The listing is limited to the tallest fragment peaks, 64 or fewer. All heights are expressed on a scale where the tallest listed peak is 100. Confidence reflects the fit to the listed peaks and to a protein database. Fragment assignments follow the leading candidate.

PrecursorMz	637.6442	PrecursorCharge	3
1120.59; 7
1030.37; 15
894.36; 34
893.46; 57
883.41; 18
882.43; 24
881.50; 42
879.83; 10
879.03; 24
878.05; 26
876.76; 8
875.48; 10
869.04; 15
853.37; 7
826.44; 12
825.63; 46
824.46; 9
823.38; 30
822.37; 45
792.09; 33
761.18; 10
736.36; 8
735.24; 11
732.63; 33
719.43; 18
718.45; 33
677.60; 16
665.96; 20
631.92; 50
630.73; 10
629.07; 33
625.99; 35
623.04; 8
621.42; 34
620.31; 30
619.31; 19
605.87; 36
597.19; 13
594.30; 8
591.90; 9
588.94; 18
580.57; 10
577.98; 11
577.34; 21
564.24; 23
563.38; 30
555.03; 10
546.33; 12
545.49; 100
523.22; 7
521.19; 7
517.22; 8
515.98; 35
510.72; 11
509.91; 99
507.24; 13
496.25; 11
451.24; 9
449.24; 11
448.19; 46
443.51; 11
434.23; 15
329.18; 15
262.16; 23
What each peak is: 262.16 y2 +SR, 448.19 y4 +GE, 563.38 y5 +N[Deamidated], 735.24 y7 +TA, 822.37 y8 +S, 893.46 y9 +A, 1030.37 y10 +H, 515.98 y10^2, 597.19 y11^2 +Y, 434.23 b1 +[TMTpro]-E, 619.31 b3 +AN, 718.45 b4 +V, 881.50 b5 +Y, 509.91 b6^2 +H, 545.49 b7^2 +A, 588.94 b8^2 +S, 732.63 b11^2 +TAN[Deamidated], 761.18 b12^2 +G, 825.63 b13^2 +E, 869.04 b14^2 +S, 665.96 b10-H2O^2, 631.92 precursor-H2O^3, 449.24 y4 M+1, 719.43 b4 M+1, 823.38 y8 M+1, 882.43 b5 M+1, 894.36 y9 M+1
Putative peptide: [TMTpro]-EANVYHASTAN[Deamidated]GESR, 0.99
Mods: a TMTpro tag on the N-terminus and deamidation on N11 | Formula: C73[13C]7H124N22[15N]2O30 | Calculated monoisotopic mass: 1909.9091 Da | Precursor mass error: +0.9 ppm | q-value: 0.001 | Protein match: Serine/threonine-protein kinase RIO1 (RIOK1, Q9BRS2) | Organism: Homo sapiens | Neutral mass: 1909.911 Da | Order not shown by the fragments: A2-N3, T9-A10

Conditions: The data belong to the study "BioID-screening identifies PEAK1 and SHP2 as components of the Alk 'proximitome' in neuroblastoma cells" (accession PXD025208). organism=Homo sapiens. Experimental condition: strain: neuroblastoma cell line expressing inducible ALK-BirA*; material: cells; extract: streptavidin pull-down of biotinylated proteins. Enzyme: trypsin. MS instrument: Orbitrap Fusion Lumos | fragmentation: CID. MS2 resolution: low (0.5 m/z tolerance).